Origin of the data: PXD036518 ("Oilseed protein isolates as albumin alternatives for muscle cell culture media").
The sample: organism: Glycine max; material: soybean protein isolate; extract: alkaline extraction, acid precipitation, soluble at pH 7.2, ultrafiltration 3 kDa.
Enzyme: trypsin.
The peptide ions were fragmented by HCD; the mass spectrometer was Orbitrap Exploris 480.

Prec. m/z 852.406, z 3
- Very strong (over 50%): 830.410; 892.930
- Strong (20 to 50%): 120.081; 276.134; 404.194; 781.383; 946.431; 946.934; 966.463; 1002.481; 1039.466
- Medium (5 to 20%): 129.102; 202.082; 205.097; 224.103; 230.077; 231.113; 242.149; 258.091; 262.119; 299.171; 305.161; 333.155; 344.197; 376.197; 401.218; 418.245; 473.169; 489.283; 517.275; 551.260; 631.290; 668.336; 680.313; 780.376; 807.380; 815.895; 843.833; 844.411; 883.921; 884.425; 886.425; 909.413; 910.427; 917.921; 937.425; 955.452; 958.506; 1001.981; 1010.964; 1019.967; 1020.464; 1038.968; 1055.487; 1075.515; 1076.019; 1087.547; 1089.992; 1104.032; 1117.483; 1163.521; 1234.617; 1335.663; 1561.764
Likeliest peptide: GAIGFAFP[Oxidation]GC[Carbamidomethyl]PETFEKPQQQSSR (likely, 75%)
Precursor neutral mass: 2554.196 Da
Peak labels: y7 830.410, y16^2+i 946.934, internal GFA 276.134, y16^2 946.431, immonium F 120.081, y13^2 781.383, y16-H2O^2 937.425, y8 958.506, y13 1561.764, y17^2+i 1020.464, b4 299.171, y9 1087.547, a6 489.283, b3 242.149, y10 1234.617, y17^2 1019.967, y11 1335.663, y18^2 1055.487, y11^2 668.336, y17-H2O^2 1010.964, b6 517.275